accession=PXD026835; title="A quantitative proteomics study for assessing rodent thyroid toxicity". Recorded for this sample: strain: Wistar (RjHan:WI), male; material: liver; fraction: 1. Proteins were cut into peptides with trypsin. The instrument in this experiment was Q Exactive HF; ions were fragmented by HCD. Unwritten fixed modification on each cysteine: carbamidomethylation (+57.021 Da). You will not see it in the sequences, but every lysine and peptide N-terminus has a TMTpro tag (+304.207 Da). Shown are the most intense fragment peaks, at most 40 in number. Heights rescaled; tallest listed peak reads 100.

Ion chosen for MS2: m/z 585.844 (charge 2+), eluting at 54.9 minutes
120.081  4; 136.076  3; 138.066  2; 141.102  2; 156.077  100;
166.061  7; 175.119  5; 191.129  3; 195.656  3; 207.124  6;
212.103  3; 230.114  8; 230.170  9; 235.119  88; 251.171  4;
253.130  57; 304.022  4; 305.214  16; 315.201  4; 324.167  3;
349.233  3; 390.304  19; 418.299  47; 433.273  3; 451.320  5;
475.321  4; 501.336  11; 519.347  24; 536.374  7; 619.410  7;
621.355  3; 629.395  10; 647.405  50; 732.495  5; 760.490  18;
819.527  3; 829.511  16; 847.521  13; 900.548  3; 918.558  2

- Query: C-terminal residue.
  Histidine, symbol H.

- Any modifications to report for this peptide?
  No.

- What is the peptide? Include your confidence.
  ITQLSAPH - 99%

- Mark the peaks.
    156.077 y1
  235.119 y2-H2O
  253.130 y2
  647.405 b3
  418.299 b1
  519.347 b2
  390.304 a1
  760.490 b4
  305.214 tag ion
  829.511 b5-H2O
  847.521 b5
  501.336 b2-H2O
  629.395 b3-H2O
  230.114 internal TQ
  619.410 a3
  732.495 a4
  819.527 a5
  212.103 internal TQ-H2O
  900.548 b6-H2O
  324.167 y3
  138.066 y1-H2O
  918.558 b6

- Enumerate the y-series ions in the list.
  y1, y2 and y3.